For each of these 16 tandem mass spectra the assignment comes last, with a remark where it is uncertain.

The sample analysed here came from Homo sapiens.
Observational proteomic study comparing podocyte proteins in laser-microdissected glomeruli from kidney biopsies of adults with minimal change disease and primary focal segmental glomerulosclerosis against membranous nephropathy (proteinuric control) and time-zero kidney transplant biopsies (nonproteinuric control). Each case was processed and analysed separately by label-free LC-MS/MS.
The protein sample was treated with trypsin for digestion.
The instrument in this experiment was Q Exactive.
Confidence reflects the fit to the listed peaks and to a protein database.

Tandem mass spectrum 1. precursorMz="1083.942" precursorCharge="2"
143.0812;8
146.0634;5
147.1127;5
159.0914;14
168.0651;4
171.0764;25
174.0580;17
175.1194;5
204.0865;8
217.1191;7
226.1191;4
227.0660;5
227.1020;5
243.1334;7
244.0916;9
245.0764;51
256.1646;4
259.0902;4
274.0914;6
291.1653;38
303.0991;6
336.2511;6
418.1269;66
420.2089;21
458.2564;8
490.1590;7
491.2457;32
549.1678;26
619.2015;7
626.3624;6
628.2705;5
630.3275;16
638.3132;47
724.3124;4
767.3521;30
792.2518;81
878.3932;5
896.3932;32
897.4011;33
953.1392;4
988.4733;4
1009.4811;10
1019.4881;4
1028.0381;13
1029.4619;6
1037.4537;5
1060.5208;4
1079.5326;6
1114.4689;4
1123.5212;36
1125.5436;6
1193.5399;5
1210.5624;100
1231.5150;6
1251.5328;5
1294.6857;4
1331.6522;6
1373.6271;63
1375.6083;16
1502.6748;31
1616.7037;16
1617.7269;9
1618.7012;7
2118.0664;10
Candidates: no peptide assigned
Neutral mass: 2165.869 Da

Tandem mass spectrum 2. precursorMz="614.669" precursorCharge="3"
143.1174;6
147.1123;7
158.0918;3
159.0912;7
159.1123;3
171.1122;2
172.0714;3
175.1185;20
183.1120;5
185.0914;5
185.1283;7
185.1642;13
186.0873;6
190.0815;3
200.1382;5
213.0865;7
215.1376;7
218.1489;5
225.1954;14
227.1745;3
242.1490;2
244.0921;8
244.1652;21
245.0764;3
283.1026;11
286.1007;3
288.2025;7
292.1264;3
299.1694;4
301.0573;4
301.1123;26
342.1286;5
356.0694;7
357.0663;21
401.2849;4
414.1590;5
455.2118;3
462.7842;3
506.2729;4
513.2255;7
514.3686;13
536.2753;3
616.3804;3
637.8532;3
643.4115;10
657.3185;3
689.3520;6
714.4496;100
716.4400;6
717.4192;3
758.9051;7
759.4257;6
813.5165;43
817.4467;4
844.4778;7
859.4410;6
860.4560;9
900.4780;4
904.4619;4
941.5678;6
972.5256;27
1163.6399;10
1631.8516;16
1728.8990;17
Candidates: not identified
Neutral mass: 1840.985 Da

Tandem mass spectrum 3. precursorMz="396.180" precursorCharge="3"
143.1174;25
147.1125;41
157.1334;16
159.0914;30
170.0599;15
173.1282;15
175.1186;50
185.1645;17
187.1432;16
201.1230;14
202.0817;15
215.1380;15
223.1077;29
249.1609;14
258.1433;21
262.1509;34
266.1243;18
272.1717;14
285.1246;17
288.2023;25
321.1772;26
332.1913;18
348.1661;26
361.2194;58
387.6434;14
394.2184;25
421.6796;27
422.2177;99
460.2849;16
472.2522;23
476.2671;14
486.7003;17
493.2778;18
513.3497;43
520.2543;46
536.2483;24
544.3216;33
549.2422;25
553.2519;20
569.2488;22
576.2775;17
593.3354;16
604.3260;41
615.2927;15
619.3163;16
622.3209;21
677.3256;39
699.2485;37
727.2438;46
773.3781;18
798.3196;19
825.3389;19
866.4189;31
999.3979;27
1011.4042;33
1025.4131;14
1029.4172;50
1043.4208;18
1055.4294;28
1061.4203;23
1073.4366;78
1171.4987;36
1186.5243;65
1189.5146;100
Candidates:
1. ITESEEVVSR with a calcium ion in place of two protons (+37.947 Da) (unlocalised) (probable)
Neutral mass: 1185.518 Da
Ion assignments: y1+ 175.1186; a2+ 187.1432; b2+ 215.1380; y2+ 262.1509; y3+ 361.2194; y4+ 460.2849; y8++ 486.7003; a6+ 699.2485; b6+ 727.2438; y9-H2O+ 1055.4294; y9+ 1073.4366; prec+ 1186.5243

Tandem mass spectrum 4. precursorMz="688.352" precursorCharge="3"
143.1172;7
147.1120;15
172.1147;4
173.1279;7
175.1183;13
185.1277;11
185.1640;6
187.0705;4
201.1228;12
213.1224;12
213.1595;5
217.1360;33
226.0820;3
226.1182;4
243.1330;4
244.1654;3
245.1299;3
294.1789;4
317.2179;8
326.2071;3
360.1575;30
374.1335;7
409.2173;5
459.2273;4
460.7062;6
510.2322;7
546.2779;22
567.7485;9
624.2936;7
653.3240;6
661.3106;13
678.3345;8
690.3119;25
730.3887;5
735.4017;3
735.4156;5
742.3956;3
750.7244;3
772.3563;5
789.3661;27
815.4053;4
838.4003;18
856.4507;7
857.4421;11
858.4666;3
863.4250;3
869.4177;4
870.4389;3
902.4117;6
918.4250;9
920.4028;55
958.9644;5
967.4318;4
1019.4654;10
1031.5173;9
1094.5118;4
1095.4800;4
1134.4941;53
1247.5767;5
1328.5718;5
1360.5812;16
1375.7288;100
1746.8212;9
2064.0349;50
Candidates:
1. K[Methyl]AGTQIENIDEDFRDGLK (possible)
Neutral mass: 2062.034 Da
Ion assignments: y1+ 147.1120; y3+ 317.2179; y11++ 661.3106; y6+ 735.4156; b7+ 742.3956; b8+ 856.4507; b16++ 902.4117; b17++ 958.9644; y9+ 1094.5118; b15+ 1746.8212

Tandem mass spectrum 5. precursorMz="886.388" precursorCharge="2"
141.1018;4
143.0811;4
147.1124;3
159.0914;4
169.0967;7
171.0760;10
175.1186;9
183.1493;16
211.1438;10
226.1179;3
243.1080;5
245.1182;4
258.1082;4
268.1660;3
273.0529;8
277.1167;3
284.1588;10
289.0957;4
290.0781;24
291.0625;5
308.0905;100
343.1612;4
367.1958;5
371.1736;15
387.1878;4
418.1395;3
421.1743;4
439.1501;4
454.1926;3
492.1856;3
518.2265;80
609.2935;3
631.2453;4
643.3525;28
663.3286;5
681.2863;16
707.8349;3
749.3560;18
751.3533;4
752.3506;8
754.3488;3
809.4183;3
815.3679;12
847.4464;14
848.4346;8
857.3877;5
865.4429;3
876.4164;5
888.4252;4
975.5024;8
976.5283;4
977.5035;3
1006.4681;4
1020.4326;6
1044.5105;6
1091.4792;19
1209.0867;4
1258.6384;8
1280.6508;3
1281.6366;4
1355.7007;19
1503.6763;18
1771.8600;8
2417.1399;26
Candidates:
1. AIC[Carbamidomethyl]QEGK[Formyl]FEYPIC[Carbamidomethyl]E (possible)
Neutral mass: 1770.761 Da
Ion assignments: y2-H2O+ 290.0781; y2+ 308.0905; EGK[Formyl] internal 343.1612; PIC[Carbamidomethyl] internal 371.1736; C[Carbamidomethyl]QE internal 418.1395; y3+ 421.1743; y4+ 518.2265; y5+ 681.2863; b7+ 815.3679; b9+ 1091.4792

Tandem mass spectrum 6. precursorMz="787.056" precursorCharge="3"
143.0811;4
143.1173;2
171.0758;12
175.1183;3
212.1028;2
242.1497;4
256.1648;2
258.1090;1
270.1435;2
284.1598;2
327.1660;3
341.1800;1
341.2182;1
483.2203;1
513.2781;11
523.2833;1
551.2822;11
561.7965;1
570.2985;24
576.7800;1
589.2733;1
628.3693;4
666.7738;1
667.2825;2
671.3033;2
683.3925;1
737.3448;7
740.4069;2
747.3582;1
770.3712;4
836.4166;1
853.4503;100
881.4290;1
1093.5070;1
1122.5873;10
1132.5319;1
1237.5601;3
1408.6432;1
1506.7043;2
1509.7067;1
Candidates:
1. GEP[Oxidation]GPP[Oxidation]GLP[Oxidation]GSVGSP[Oxidation]GVP[Oxidation]GIGPP[Oxidation]GAR (unlikely)
Neutral mass: 2358.146 Da
Ion assignments: P[Oxidation]G-CO internal 143.0811; P[Oxidation]G internal 171.0758; y1+ 175.1183; P[Oxidation]GS internal 258.1090; P[Oxidation]GV internal 270.1435; P[Oxidation]GL internal 284.1598; GVP[Oxidation]G internal 327.1660; GLP[Oxidation]G internal 341.1800; y5+ 513.2781; P[Oxidation]GPP[Oxidation]GL internal 551.2822; y12++ 561.7965; y6+ 570.2985; b8+ 737.3448; y8+ 740.4069; y9-NH3+ 836.4166; y9+ 853.4503; b12+ 1093.5070; y12+ 1122.5873; b13-H2O+ 1132.5319; b14+ 1237.5601; b17+ 1506.7043

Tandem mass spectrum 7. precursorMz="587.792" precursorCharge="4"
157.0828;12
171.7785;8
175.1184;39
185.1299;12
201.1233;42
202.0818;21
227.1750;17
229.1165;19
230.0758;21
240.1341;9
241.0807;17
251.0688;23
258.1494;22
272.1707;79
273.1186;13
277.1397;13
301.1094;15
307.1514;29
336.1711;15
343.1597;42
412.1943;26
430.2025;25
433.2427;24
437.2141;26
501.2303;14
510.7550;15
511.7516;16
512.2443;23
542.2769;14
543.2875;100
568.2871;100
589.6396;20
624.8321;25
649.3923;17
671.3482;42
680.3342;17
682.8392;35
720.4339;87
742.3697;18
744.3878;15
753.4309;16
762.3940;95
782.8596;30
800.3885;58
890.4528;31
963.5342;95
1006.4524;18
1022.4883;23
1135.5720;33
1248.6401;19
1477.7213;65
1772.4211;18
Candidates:
1. GRDTLQEANDILN[Deamidated]NLKDFDR (possible)
2. GRDTLQEANDILNN[Deamidated]LKDFDR (possible)
Neutral mass: 2347.139 Da
Ion assignments (best match): y1+ 175.1184; DI-CO internal 201.1233; ND-CO internal 202.0818; IL internal 227.1750; DI internal 229.1165; ND internal 230.0758; y2-NH3+ 273.1186; NDI internal 343.1597; b4-H2O+ 412.1943; b4+ 430.2025; y3+ 437.2141; y8++ 511.7516; b5+ 543.2875; y9++ 568.2871; y10++ 624.8321; b6+ 671.3482; y5+ 680.3342; b7+ 800.3885; y8+ 1022.4883; y9+ 1135.5720; y12+ 1477.7213

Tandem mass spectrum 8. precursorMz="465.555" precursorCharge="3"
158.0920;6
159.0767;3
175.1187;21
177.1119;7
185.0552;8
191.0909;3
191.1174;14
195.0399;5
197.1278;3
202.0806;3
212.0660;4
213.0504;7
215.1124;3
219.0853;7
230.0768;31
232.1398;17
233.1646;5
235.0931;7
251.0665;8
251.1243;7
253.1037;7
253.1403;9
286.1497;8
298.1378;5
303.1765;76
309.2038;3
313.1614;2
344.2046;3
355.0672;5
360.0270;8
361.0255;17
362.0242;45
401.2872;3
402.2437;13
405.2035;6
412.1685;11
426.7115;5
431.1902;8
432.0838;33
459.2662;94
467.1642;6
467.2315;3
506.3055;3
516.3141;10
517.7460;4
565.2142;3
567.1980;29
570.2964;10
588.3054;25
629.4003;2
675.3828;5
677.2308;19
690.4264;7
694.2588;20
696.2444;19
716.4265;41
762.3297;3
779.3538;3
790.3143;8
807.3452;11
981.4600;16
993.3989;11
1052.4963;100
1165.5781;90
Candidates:
1. DNLAEELEGVAGR with a sodium ion in place of a proton (+21.982 Da); the site is not settled (probable)
Neutral mass: 1393.643 Da
Ion assignments: y1-NH3+ 158.0920; y1+ 175.1187; a2+ 202.0806; b2-H2O+ 212.0660; b2-NH3+ 213.0504; y2-NH3+ 215.1124; b2+ 230.0768; y2+ 232.1398; y3-NH3+ 286.1497; y3+ 303.1765; y4+ 402.2437; y8++ 426.7115; y5+ 459.2662; y10-H2O++ 517.7460; y6-H2O+ 570.2964; y6+ 588.3054; b6-NH3+ 677.2308; b6+ 694.2588; a7+ 779.3538; b7-NH3+ 790.3143; b7+ 807.3452; y9+ 981.4600; b9+ 993.3989; y10+ 1052.4963; y11+ 1165.5781

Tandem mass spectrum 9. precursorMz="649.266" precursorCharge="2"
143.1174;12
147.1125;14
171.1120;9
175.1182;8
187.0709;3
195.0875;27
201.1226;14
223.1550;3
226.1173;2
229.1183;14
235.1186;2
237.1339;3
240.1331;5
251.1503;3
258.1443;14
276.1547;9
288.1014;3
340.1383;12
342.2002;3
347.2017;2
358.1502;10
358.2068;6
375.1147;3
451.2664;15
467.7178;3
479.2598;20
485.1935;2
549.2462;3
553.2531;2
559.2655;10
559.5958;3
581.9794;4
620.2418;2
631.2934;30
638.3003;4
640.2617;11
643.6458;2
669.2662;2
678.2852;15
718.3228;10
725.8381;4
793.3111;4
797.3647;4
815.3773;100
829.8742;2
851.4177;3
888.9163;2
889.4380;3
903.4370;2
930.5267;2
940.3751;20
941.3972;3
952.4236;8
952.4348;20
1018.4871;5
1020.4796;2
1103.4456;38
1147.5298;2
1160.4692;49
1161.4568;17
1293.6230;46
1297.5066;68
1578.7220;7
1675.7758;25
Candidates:
1. HGYFGANC[Carbamidomethyl]DT[Formyl]K (probable)
Formula: C55H76N16O19S
Calculated monoisotopic mass: 1296.5193 Da
Bonds covered: 6 of 10
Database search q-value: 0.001
Neutral mass: 1296.517 Da
Ion assignments: y1+ 147.1125; b2+ 195.0875; y2-H2O+ 258.1443; y2+ 276.1547; b3-H2O+ 340.1383; b3+ 358.1502; prec-H2O++ 640.2617; y7+ 793.3111; y8+ 940.3751; y9+ 1103.4456; y10+ 1160.4692

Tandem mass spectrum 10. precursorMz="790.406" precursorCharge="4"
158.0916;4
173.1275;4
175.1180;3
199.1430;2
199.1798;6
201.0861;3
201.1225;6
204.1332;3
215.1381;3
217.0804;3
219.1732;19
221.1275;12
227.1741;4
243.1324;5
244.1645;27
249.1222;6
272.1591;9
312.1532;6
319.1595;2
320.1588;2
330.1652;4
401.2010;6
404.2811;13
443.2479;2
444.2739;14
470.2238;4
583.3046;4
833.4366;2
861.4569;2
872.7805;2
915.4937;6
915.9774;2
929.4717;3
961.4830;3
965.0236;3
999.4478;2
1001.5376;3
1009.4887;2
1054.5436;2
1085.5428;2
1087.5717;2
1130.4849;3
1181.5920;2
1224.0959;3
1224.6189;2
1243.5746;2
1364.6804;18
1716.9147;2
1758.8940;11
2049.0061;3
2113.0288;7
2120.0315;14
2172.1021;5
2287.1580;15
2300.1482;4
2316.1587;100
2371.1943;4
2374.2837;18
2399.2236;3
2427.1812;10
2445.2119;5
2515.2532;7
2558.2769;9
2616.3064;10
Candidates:
1. [Carbamidomethyl]-TIESILEPVAQQISHLVIMHEEGEVDGK (unlikely)
Neutral mass: 3157.595 Da
Ion assignments: SI-CO internal 173.1275; IL-CO internal 199.1798; SI internal 201.1225; y2+ 204.1332; IE-CO internal 215.1381; ES internal 217.0804; IL internal 227.1741; IE internal 243.1324; a2+ 244.1645; b2+ 272.1591; IES-H2O internal 312.1532; y3+ 319.1595; IES internal 330.1652; b3+ 401.2010; IESI internal 443.2479; b4-H2O+ 470.2238; b5-H2O+ 583.3046; y10+ 1130.4849; y18+ 2049.0061; y19+ 2120.0315; y21+ 2316.1587; y22-H2O+ 2427.1812; y22+ 2445.2119; y23+ 2558.2769

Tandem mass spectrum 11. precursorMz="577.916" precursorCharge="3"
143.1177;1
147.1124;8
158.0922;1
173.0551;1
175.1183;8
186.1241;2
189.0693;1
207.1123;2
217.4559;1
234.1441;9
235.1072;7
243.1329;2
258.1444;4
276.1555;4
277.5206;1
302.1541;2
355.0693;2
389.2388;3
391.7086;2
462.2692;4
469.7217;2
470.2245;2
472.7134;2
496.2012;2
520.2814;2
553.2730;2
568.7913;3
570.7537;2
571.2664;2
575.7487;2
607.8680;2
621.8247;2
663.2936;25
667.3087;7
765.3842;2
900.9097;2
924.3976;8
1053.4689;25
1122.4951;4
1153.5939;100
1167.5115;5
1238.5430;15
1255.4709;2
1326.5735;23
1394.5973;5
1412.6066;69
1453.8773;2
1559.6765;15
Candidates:
1. GDFSSANN[Deamidated]RDNTYNR (likely)
2. GDFSSAN[Deamidated]NRDNTYNR (unlikely)
Neutral mass: 1730.726 Da
Ion assignments (best match): y1-NH3+ 158.0922; b2+ 173.0551; y1+ 175.1183; FS-CO internal 207.1123; FS internal 235.1072; y7++ 469.7217; y4+ 553.2730; y9-NH3++ 575.7487; y11++ 663.2936; y5+ 667.3087; y8+ 1053.4689; y9+ 1167.5115; y10+ 1238.5430; y12-H2O+ 1394.5973; y12+ 1412.6066; y13+ 1559.6765

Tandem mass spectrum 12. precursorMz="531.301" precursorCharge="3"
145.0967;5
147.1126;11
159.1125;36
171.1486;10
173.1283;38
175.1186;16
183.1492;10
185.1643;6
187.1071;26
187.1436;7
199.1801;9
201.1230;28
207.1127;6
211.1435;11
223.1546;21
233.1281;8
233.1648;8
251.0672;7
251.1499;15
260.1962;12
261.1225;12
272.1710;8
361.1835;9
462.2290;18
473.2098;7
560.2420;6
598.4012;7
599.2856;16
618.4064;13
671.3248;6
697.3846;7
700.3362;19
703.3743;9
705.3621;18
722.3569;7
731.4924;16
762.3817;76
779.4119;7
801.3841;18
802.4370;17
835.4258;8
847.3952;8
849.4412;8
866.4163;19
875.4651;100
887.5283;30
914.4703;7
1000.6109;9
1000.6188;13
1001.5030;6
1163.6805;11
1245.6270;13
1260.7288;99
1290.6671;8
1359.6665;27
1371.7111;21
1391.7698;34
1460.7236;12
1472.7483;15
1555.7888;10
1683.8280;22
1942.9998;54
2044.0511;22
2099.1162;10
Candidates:
1. TVMPYISTTPAK[Methyl]LR (probable)
Formula: C72H122N18O20S
Calculated monoisotopic mass: 1590.8803 Da
Bonds covered: 7 of 13
Neutral mass: 1590.881 Da
Ion assignments: a2+ 173.1283; y1+ 175.1186; b2+ 201.1230; y5+ 598.4012; b6+ 705.3621; y8+ 887.5283; y9+ 1000.6188; y10+ 1163.6805; y11+ 1260.7288; y12+ 1391.7698

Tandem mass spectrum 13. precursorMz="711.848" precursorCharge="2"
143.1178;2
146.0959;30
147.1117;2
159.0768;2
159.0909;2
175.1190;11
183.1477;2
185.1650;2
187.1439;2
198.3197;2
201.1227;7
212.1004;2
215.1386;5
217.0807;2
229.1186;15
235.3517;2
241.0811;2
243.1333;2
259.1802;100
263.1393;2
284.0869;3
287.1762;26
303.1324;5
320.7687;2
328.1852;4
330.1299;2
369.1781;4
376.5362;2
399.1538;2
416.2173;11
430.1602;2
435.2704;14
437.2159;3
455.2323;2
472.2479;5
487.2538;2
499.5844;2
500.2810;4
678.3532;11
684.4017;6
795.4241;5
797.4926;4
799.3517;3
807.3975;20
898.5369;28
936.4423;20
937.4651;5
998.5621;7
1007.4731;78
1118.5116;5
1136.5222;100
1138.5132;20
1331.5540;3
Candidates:
1. [Delta:H(2)C(2)]-LFEAEEQDLFR (likely)
Neutral mass: 1421.681 Da
Ion assignments: y1+ 175.1190; DL-CO internal 201.1227; DL internal 229.1186; a2+ 259.1802; b2+ 287.1762; EAE internal 330.1299; b3+ 416.2173; y3+ 435.2704; b4+ 487.2538; y5+ 678.3532; y6+ 807.3975; y7+ 936.4423; y8+ 1007.4731; y9-H2O+ 1118.5116; y9+ 1136.5222

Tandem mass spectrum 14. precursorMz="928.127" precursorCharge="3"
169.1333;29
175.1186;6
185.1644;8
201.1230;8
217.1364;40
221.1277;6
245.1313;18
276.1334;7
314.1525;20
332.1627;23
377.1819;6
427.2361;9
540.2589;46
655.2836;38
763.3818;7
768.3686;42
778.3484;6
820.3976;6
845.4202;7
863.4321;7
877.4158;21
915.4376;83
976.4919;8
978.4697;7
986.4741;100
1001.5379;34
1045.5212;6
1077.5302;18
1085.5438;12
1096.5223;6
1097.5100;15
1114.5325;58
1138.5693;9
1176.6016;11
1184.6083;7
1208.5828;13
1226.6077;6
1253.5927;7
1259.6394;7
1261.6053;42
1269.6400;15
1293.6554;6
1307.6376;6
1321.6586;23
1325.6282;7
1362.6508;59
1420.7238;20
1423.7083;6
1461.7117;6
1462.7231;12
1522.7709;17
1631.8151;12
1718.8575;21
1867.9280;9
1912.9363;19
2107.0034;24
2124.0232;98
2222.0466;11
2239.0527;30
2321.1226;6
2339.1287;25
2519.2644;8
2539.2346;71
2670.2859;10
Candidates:
1. IMSLVDPNH[Carbamidomethyl]SGLVTFQAFIDFMSR (probable)
Formula: C125H192N32O36S2
Calculated monoisotopic mass: 2781.3618 Da
Bonds covered: 18 of 23
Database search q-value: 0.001
Neutral mass: 2781.359 Da
Ion assignments: y1+ 175.1186; SL internal 201.1230; a2+ 217.1364; b2+ 245.1313; FQ internal 276.1334; b3-H2O+ 314.1525; b3+ 332.1627; TFQ internal 377.1819; b4-H2O+ 427.2361; y4+ 540.2589; y5+ 655.2836; y6+ 768.3686; y7+ 915.4376; y8+ 986.4741; y9-H2O+ 1096.5223; y9-NH3+ 1097.5100; y9+ 1114.5325; b11+ 1208.5828; y10+ 1261.6053; a12+ 1293.6554; b12+ 1321.6586; y11+ 1362.6508; b13+ 1420.7238; y12+ 1461.7117; y14+ 1631.8151; y15+ 1718.8575; b17+ 1867.9280; y16+ 1912.9363; y18-NH3+ 2107.0034; y18+ 2124.0232; y19-NH3+ 2222.0466; y19+ 2239.0527; y20-NH3+ 2321.1226

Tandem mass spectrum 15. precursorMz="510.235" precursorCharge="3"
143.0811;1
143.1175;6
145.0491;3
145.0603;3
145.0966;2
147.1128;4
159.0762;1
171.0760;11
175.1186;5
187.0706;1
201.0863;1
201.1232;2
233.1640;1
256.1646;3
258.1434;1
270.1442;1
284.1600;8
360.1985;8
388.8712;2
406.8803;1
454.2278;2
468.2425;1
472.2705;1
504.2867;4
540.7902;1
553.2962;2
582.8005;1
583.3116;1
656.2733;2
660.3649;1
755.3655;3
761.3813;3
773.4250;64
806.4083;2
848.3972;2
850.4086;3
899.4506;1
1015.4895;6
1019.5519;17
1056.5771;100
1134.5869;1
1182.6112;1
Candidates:
1. VMK[Methyl]HEAYGEC[Carbamidomethyl]YK (unlikely)
2. VMKHE[Methyl]AYGEC[Carbamidomethyl]YK (unlikely)
Neutral mass: 1527.683 Da
Ion assignments (best match): y1+ 147.1128; y5+ 656.2733

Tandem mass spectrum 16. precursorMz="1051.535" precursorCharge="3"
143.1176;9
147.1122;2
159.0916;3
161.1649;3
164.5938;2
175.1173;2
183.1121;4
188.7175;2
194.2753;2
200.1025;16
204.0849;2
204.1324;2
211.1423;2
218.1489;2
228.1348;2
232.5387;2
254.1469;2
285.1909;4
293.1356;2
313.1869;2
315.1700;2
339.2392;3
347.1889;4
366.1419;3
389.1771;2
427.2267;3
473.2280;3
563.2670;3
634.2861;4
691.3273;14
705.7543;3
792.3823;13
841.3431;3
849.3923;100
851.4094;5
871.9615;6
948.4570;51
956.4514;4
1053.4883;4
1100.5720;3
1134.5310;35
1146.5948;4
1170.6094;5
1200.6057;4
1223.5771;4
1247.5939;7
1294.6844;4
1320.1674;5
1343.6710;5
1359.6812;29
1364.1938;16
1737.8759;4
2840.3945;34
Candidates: no peptide assigned
Neutral mass: 3151.583 Da